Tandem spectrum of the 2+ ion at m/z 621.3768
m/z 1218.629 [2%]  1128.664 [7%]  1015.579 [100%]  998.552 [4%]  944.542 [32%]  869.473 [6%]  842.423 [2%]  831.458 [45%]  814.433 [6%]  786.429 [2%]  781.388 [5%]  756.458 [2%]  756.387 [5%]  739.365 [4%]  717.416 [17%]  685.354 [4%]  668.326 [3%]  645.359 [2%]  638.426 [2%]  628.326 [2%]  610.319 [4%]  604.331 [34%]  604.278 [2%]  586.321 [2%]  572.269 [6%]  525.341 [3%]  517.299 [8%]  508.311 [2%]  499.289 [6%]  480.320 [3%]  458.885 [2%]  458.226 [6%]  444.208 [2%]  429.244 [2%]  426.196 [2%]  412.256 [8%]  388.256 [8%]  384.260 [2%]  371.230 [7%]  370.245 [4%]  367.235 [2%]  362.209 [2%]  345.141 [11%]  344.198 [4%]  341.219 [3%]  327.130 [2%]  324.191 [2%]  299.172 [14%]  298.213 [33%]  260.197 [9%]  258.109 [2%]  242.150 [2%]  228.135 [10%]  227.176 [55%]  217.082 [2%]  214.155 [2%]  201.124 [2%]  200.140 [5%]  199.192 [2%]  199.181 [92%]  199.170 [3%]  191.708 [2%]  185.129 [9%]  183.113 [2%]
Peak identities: y2 +IK 260.197 | y3 +Q 388.256 | y4 +E 517.299 | y5 +S 604.331 | y6 +I 717.416 | y7 +N 831.458 | y8 +L 944.542 | y9 +A 1015.579 | y10 +I 1128.664 | b2 +II 227.176 | b3 +A 298.213 | b5 +LN 525.341 | b6 +I 638.426 | y3-H2O 370.245 | y3-NH3 371.230 | y4-H2O 499.289 | y5-H2O 586.321 | y7-NH3 814.433 | y9-NH3 998.552 | b5-NH3 508.311 | a2 199.181 | int IS-H2O 183.113 | int IA 185.129 | int LN-CO 200.140 | int IS 201.124 | int QI-CO 214.155 | int SE 217.082 | int LN 228.135 | int QI 242.150 | int EQ 258.109 | int ALN 299.172 | int SEQ-H2O 327.130 | int LNI 341.219 | int SEQ 345.141 | int IALN 412.256 | int NISE 444.208 | int ISEQ 458.226
Peptide: IIALNISEQIK [99%]
Mods: none; Formula: C56H100N14O17; Calculated mass: 1240.7391 Da; Error: -0.0 ppm; Bonds covered: 9 of 10; From protein: Sulfide-quinone reductase, putative (CT0117, Q8KG51); Protein positions: 384-394; Species: Chlorobaculum tepidum; Neutral mass: 1240.739 Da

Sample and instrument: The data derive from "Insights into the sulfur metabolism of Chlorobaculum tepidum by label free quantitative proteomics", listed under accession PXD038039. The sample derives from Chlorobaculum tepidum TLS. Conditions of this sample: material: extracellular sulfur globules; time: 20 hours post incubation. Digestion protease: trypsin. The data were collected using HCD fragmentation.